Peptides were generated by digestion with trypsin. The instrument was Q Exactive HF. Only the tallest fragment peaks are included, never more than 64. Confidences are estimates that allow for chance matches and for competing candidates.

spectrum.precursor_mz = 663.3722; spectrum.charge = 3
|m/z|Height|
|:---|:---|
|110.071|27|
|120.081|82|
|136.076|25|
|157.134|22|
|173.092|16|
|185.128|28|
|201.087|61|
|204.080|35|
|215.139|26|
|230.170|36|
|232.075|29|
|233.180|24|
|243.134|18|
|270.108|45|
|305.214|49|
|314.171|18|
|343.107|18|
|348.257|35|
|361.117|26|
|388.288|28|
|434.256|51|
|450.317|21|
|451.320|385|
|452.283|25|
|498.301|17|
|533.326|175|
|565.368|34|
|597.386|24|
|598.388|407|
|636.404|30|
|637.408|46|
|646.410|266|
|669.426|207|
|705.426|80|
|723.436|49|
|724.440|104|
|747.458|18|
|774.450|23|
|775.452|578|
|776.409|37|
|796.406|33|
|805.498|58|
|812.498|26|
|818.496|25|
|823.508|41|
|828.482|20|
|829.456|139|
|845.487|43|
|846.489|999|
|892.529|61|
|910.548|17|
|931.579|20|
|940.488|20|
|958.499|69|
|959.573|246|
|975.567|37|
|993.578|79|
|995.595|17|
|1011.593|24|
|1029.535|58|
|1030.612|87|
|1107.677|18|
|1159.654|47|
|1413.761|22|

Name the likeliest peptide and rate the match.
[TMTpro]-EVIEAIAEC[Carbamidomethyl]AFK[TMTpro] (prob. 99%)

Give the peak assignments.
ion	m/z
immonium F	120.081
internal AI-CO	157.134
internal EA-CO	173.092
internal AI	185.128
internal EA	201.087
internal C[Carbamidomethyl]A-CO	204.080
internal IE-CO	215.139
internal C[Carbamidomethyl]A	232.075
internal IE	243.134
intact tag	305.214
internal IEA	314.171
internal AEC[Carbamidomethyl]-H2O	343.107
internal AEC[Carbamidomethyl]	361.117
b(1)+	434.256
y(1)+	451.320
b(2)+	533.326
y(2)+	598.388
b(3)+	646.410
y(3)+	669.426
a(4)+	747.458
b(4)+	775.452
a(5)+	818.496
b(5)-H2O+	828.482
y(4)+	829.456
b(5)+	846.489
a(6)+	931.579
y(5)-H2O+	940.488
y(5)+	958.499
b(6)+	959.573
y(6)+	1029.535
b(7)+	1030.612
b(8)+	1159.654

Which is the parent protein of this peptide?
1-phosphatidylinositol 4,5-bisphosphate phosphodiesterase beta-1 (Plcb1, P10687), residues 390 to 401.